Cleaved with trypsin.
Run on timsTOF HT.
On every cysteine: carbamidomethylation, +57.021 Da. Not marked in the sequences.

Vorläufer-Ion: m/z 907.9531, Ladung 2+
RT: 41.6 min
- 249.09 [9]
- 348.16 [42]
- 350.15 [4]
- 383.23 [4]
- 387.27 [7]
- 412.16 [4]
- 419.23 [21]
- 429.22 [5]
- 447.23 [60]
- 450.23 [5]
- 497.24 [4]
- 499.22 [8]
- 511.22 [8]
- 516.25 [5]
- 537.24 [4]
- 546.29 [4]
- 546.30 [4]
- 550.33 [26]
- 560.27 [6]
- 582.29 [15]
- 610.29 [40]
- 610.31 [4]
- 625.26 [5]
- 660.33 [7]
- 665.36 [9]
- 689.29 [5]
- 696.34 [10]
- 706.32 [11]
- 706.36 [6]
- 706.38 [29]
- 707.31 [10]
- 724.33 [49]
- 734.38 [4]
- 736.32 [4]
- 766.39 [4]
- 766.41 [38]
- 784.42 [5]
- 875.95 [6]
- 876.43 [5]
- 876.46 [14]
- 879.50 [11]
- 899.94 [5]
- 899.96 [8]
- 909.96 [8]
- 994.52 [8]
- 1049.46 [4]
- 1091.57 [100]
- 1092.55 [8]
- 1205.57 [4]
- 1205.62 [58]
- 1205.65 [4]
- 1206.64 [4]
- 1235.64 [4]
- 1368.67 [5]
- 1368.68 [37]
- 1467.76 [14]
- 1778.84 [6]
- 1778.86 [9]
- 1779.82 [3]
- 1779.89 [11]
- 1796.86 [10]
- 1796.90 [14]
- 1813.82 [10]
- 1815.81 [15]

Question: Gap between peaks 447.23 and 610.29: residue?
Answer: The gap amounts to 163.06; the matching residue is tyrosine (Y) at residue mass 163.06.

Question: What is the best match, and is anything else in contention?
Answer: TM[+15.9949]VVYNPDITN[+0.9840]YIVR
Match confidence: 99%
Next best: n/a

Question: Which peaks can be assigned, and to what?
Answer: [(387.27, "y3"), (550.33, "y4"), (665.36, "y5"), (766.41, "y6"), (879.50, "y7"), (994.52, "y8"), (1091.57, "y9"), (546.29, "y9^2"), (1205.62, "y10"), (1368.68, "y11"), (1467.76, "y12"), (734.38, "y12^2"), (249.09, "b2"), (348.16, "b3"), (447.23, "b4"), (610.29, "b5"), (724.33, "b6"), (383.23, "b4-CH4SO"), (429.22, "b4-H2O"), (546.30, "b5-CH4SO"), (660.33, "b6-CH4SO"), (706.32, "b6-H2O"), (707.31, "b6-NH3"), (419.23, "a4"), (582.29, "a5"), (696.34, "a6"), (875.95, "precursor-CH4SO^2")]

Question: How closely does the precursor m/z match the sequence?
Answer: Against the calculated m/z of 907.9533, the error is -0.2 ppm.

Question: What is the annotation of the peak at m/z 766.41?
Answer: Ion: y6. m/z: 766.41. Corresponds to the last 6 residues (TNYIVR), charge 1+.

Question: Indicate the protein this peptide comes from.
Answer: T9SS C-terminal target domain-containing protein (D1631_00675, A0A3M7TED3), residues 579 to 593 (not unique: other genes encoding it, 1).